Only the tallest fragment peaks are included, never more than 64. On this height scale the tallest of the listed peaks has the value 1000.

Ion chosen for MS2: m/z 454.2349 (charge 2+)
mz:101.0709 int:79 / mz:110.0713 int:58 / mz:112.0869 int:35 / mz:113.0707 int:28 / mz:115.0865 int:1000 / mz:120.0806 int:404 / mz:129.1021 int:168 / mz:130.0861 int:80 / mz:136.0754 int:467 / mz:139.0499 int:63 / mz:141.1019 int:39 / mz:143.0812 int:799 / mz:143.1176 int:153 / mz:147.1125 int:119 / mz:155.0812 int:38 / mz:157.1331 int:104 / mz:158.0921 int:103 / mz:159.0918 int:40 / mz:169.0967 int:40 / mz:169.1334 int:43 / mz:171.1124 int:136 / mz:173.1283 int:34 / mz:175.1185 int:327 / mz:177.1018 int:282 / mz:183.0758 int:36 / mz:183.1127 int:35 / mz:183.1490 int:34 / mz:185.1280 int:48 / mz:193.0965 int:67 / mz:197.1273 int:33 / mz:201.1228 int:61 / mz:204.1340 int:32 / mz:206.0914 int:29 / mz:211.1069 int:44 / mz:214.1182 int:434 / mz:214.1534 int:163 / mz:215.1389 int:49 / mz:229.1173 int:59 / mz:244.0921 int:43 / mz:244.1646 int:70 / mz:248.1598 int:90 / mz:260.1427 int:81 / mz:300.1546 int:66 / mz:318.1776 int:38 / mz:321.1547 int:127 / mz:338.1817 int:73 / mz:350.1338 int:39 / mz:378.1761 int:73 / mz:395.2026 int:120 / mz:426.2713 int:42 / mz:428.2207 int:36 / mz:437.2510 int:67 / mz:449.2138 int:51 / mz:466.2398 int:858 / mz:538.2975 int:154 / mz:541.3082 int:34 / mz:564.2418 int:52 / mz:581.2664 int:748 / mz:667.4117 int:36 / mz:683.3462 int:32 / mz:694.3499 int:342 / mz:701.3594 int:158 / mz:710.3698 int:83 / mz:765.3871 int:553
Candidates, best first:
1. (+43.01)-VAIDAGYR (very strong, 99%)
Molecular formula: C39H62N12O13
Theoretical neutral mass: 906.4559 Da
Explained intensity: 67%
Cleavages seen: 7 of 7
Order not shown by the fragments: none
Assignments: 175.1185 y1; 338.1817 y2; 395.2026 y3; 466.2398 y4; 581.2664 y5; 694.3499 y6; 765.3871 y7; 143.0812 b1; 214.1182 b2; 158.0921 y1-NH3; 321.1547 y2-NH3; 378.1761 y3-NH3; 449.2138 y4-NH3; 564.2418 y5-NH3; 115.0865 a1; 157.1331 int(AI-CO); 185.1280 int(AI); 201.1228 int(ID-CO); 229.1173 int(ID); 244.0921 int(DAG); 300.1546 int(AID); 112.0869 imm(R-NH3); 136.0754 imm(Y)

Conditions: The specimen is from Homo sapiens. Peptides were fragmented with HCD.